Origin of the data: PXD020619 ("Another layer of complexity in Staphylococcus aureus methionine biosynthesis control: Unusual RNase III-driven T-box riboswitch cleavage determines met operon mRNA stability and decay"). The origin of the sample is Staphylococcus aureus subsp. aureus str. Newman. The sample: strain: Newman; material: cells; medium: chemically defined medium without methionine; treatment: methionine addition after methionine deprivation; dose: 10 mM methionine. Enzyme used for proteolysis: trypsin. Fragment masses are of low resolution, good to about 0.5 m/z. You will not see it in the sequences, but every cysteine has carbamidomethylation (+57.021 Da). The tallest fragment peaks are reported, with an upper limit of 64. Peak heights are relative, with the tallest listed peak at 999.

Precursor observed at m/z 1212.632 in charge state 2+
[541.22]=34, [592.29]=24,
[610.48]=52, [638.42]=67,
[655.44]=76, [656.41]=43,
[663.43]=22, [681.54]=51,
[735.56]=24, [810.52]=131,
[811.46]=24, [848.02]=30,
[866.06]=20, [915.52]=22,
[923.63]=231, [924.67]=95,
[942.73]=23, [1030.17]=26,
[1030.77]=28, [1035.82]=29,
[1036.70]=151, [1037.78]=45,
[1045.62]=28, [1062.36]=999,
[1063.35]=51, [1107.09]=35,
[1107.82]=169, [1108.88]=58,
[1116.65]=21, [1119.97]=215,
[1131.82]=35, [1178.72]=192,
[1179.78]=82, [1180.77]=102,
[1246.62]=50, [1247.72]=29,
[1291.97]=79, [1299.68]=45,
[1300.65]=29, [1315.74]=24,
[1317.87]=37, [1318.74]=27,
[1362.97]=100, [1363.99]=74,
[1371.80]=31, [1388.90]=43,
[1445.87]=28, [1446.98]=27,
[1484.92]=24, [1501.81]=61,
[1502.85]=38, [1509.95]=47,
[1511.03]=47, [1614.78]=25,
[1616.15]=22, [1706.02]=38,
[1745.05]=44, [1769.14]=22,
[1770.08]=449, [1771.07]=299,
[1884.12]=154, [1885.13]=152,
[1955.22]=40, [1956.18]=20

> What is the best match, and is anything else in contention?
1. SVDPAANPYM(+15.99)ALAAILEAGLDGIK(+8.01)	firm, 99%

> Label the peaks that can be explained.
- 610.48: y6
- 681.54: y7
- 810.52: y8
- 923.63: y9
- 1036.70: y10
- 1107.82: y11
- 1178.72: y12
- 1291.97: y13
- 1362.97: y14
- 1509.95: y15
- 1770.08: y17
- 1884.12: y18
- 942.73: y18++
- 1955.22: y19
- 1062.36: y21++
- 1119.97: y22++
- 541.22: b6
- 655.44: b7
- 915.52: b9
- 1246.62: b12
- 1388.90: b14
- 1501.81: b15
- 663.43: y7-H2O
- 638.42: b7-NH3
- 735.56: b8-NH3
- 1045.62: b10-NH3
- 1116.65: b11-NH3
- 1299.68: b13-H2O
- 1371.80: b14-NH3
- 1484.92: b15-NH3
- 656.41: b7 iso1
- 811.46: y8 iso1
- 924.67: y9 iso1
- 1037.78: y10 iso1
- 1108.88: y11 iso1
- 1179.78: y12 iso1
- 1247.72: b12 iso1
- 1363.99: y14 iso1
- 1502.85: b15 iso1
- 1511.03: y15 iso1
- 1771.07: y17 iso1
- 1885.13: y18 iso1
- 1956.18: y19 iso1

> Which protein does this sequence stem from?
Glutamine synthetase (glnA, P0A040), residues 338 to 361; the same sequence is also encoded elsewhere (other genes: 1).

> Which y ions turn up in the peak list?
y6, y7, y8, y9, y10, y11, y12, y13, y14, y15, y17, y18, y19, y21 and y22.